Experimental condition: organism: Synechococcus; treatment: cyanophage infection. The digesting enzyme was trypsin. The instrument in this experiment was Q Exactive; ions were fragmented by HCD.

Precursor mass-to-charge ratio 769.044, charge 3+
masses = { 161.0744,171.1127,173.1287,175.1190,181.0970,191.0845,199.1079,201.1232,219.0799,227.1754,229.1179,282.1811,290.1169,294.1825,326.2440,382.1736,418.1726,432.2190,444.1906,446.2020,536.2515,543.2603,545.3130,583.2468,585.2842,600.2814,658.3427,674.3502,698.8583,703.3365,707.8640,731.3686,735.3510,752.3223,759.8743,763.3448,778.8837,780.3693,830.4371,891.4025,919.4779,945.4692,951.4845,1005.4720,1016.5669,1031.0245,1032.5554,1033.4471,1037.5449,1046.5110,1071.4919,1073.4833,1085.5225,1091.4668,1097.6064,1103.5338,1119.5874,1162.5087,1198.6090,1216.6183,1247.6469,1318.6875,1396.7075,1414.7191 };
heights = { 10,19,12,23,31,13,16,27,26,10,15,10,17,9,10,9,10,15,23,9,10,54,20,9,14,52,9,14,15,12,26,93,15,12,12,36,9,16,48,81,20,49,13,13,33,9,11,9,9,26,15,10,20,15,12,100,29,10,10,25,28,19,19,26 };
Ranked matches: {"(+57.02)-MPSAVGYQPTLGTDVGELQER": "65%", "M(+57.02)PSAVGYQPTLGTDVGELQER": "5%", "other": "30%"}
Precursor neutral mass: 2304.110 Da
Marked peaks, taking the likeliest candidate: 161.0744 a1, 171.1127 internal-AV, 175.1190 y1, 181.0970 internal-PT-H2O, 199.1079 internal-PT, 432.2190 y3, 444.1906 b4, 446.2020 internal-GYQP, 543.2603 b5, 585.2842 internal-PTLGTD, 600.2814 b6, 674.3502 y5, 698.8583 y13-H2O^2+, 707.8640 y13^2+, 731.3686 y6, 735.3510 a7, 763.3448 b7, 830.4371 y7, 891.4025 b8, 945.4692 y8, 1046.5110 y9, 1071.4919 b10-H2O, 1085.5225 y10-H2O, 1103.5338 y10, 1198.6090 y11-H2O, 1216.6183 y11, 1396.7075 y13-H2O, 1414.7191 y13